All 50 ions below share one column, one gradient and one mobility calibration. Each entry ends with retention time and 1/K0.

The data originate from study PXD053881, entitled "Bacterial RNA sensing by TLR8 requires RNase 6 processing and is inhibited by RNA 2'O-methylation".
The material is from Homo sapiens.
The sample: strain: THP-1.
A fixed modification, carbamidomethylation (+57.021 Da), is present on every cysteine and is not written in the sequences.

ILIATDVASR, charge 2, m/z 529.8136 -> 1/K0 0.870, RT 40.8 min
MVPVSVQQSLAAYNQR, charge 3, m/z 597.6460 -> 1/K0 0.886, RT 61.9 min
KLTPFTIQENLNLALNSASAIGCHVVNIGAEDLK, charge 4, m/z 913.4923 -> 1/K0 0.970, RT 91.9 min
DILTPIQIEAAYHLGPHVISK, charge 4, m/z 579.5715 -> 1/K0 0.844, RT 79.8 min
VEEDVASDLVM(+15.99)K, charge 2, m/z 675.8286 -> 1/K0 0.950, RT 39.9 min
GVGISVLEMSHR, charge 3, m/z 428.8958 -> 1/K0 0.730, RT 49.1 min
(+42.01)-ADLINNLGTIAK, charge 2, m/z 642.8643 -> 1/K0 0.950, RT 72.4 min
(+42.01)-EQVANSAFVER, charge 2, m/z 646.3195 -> 1/K0 0.927, RT 40.9 min
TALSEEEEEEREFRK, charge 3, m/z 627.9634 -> 1/K0 0.844, RT 25.9 min
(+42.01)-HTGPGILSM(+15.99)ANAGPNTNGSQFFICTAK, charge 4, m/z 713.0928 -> 1/K0 0.977, RT 58.4 min
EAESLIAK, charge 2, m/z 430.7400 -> 1/K0 0.782, RT 15.6 min
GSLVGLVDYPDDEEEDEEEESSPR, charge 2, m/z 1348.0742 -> 1/K0 1.292, RT 69.9 min
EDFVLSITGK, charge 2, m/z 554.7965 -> 1/K0 0.869, RT 66.3 min
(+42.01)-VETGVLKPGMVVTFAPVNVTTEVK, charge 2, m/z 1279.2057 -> 1/K0 1.379, RT 86.1 min
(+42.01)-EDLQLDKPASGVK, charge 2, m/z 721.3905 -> 1/K0 1.009, RT 35.2 min
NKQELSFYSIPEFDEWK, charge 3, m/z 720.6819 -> 1/K0 0.878, RT 81.3 min
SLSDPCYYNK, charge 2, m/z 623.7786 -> 1/K0 0.921, RT 23.9 min
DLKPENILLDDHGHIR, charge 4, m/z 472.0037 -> 1/K0 0.765, RT 51.4 min
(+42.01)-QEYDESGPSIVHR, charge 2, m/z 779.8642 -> 1/K0 1.007, RT 23.7 min
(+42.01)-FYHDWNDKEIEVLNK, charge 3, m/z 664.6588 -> 1/K0 0.855, RT 71.4 min
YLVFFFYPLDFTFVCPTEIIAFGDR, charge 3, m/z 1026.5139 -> 1/K0 1.069, RT 95.4 min
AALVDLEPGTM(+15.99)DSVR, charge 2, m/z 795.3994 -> 1/K0 1.034, RT 53.7 min
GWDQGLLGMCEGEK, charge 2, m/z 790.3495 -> 1/K0 0.984, RT 68.0 min
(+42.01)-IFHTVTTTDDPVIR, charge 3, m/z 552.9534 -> 1/K0 0.781, RT 70.0 min
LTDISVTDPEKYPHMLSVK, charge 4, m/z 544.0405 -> 1/K0 0.887, RT 62.7 min
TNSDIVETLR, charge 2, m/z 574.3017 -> 1/K0 0.876, RT 35.9 min
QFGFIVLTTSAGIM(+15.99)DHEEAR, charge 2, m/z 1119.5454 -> 1/K0 1.326, RT 75.0 min
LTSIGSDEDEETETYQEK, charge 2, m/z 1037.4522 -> 1/K0 1.132, RT 33.3 min
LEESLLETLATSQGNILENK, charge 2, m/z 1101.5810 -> 1/K0 1.255, RT 86.3 min
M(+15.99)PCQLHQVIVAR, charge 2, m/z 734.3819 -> 1/K0 1.018, RT 24.7 min
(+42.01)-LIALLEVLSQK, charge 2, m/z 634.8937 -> 1/K0 0.958, RT 95.4 min
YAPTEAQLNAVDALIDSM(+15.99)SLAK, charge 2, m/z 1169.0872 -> 1/K0 1.300, RT 85.3 min
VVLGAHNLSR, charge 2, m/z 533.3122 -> 1/K0 0.897, RT 16.0 min
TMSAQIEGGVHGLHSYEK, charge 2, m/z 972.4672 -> 1/K0 1.221, RT 35.5 min
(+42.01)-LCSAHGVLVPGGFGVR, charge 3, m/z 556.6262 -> 1/K0 0.834, RT 68.7 min
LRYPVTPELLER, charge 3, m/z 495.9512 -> 1/K0 0.812, RT 58.5 min
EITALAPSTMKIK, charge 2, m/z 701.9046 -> 1/K0 1.044, RT 45.8 min
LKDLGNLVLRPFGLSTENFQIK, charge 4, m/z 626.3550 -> 1/K0 0.831, RT 84.3 min
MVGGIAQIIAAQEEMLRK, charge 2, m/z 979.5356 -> 1/K0 1.267, RT 84.1 min
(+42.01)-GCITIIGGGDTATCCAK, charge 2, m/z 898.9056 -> 1/K0 1.080, RT 49.8 min
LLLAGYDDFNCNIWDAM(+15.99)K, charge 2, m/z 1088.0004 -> 1/K0 1.208, RT 84.5 min
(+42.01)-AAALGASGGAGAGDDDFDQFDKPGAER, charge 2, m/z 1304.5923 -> 1/K0 1.402, RT 67.4 min
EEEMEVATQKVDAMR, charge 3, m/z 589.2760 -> 1/K0 0.864, RT 34.3 min
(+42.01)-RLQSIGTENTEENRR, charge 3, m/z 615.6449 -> 1/K0 0.886, RT 16.8 min
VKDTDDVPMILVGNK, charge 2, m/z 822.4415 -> 1/K0 1.080, RT 54.4 min
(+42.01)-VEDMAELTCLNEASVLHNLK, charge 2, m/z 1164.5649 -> 1/K0 1.375, RT 84.8 min
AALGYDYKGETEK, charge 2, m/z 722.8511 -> 1/K0 1.032, RT 19.8 min
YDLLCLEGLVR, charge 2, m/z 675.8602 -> 1/K0 0.976, RT 85.0 min
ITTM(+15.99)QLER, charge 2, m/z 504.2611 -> 1/K0 0.836, RT 14.6 min
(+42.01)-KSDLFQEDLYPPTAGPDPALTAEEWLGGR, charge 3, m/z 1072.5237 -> 1/K0 1.087, RT 90.7 min